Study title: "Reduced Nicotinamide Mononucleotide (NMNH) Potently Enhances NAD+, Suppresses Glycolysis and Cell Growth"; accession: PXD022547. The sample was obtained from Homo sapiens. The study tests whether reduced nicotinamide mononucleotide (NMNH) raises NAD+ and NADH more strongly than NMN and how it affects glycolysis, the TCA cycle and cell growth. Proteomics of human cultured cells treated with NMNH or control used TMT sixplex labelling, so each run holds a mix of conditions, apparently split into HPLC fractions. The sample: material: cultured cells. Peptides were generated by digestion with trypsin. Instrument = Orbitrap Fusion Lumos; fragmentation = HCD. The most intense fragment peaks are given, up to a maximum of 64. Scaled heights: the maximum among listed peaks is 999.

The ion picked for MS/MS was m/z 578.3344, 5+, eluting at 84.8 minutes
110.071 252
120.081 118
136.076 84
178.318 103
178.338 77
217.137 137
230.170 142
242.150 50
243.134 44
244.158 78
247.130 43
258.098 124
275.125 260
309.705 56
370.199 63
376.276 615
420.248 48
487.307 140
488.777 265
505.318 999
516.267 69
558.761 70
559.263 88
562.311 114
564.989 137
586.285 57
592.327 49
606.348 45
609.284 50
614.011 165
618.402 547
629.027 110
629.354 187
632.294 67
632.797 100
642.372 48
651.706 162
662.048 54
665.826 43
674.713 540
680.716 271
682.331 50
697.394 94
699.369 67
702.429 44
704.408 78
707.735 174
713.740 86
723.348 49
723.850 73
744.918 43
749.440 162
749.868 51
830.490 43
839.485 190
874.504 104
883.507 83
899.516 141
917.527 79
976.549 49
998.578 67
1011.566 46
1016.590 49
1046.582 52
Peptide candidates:
1. HHLQIPIHFPK[TMT6plex]DFLSVMLEK[TMT6plex] [0.99]
Monoisotopic mass: 2886.6348 Da; Precursor error: +0.3 ppm; Intensity explained: 65%; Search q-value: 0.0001; Protein: Glutathione S-transferase kappa 1 (GSTK1, Q9Y2Q3); Order not shown by the fragments: L3-Q4, P6-I7, P10-D12
What each peak is: 110.071 -> Imm-H | 120.081 -> Imm-F | 230.170 -> tag ion | 242.150 -> LQ internal | 243.134 -> LE internal | 244.158 -> y2-H2O++ | 247.130 -> a2+ | 275.125 -> b2+ | 309.705 -> y3++ | 370.199 -> b3-H2O+ | 376.276 -> y1+ | 420.248 -> b7++ | 487.307 -> y2-H2O+ | 488.777 -> b8++ | 505.318 -> y2+ | 516.267 -> b4+ | 562.311 -> b9++ | 564.989 -> b12+++ | 592.327 -> PIHFP internal | 614.011 -> b13+++ | 618.402 -> y3+ | 629.354 -> b5+ | 651.706 -> b14+++ | 680.716 -> b15+++ | 713.740 -> b16+++ | 749.440 -> y4+ | 839.485 -> b7+ | 874.504 -> y11-NH3++ | 917.527 -> y19+++ | 976.549 -> b8+ | 1011.566 -> b15-H2O++